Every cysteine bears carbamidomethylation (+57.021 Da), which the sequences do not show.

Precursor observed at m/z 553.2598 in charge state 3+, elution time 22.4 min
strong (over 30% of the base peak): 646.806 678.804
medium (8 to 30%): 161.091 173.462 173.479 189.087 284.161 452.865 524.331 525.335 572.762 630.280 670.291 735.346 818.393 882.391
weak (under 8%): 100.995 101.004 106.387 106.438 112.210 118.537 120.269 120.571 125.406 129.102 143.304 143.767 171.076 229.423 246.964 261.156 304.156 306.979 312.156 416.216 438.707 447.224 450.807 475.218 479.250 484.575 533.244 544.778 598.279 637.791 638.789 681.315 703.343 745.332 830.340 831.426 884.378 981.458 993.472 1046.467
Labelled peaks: 129.10 = y1-H2O; 161.09 = a2; 171.08 = b2-H2O; 189.09 = b2; 261.16 = y2; 284.16 = b3-H2O; 312.16 = int(PDV); 475.22 = int(PDVY); 572.76 = y9^2; 598.28 = y10-CH4SO^2; 630.28 = y10^2; 646.81 = y11-CH4SO^2; 670.29 = y11-NH3^2; 678.80 = y11^2; 703.34 = y12-CH4SO^2; 735.35 = y12^2; 745.33 = y6; 818.39 = y7-CH4SO; 882.39 = y7; 981.46 = y8-CH4SO
Ranked matches:
1. STLPDVYHAM[Oxidation]HENK (98%)
Calculated mass: 1656.7566 Da
Error: +0.6 ppm
Share of listed intensity explained: 59%
From protein: alcohol dehydrogenase (SJAG_01414, B6K422)

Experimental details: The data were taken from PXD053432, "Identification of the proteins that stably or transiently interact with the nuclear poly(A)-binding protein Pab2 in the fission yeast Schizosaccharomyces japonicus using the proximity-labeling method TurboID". The sample originates from Schizosaccharomyces japonicus. Cells lysed in RIPA buffer; biotinylated proteins captured on streptavidin beads, trypsin-digested, desalted on SOLAµ plates; label-free nanoLC-MS/MS (Easy-nLC 1200, 60-min C18 gradient) on Orbitrap Fusion; MaxQuant search. Sample conditions: material: vegetative cells; genotype: Pab2-TurboID fusion; treatment: bait: Pab2-TurboID proximity labeling; extract: streptavidin enrichment of biotinylated proteins. Peptides were generated by digestion with trypsin. The spectra come from Orbitrap Fusion, and fragmentation was by HCD.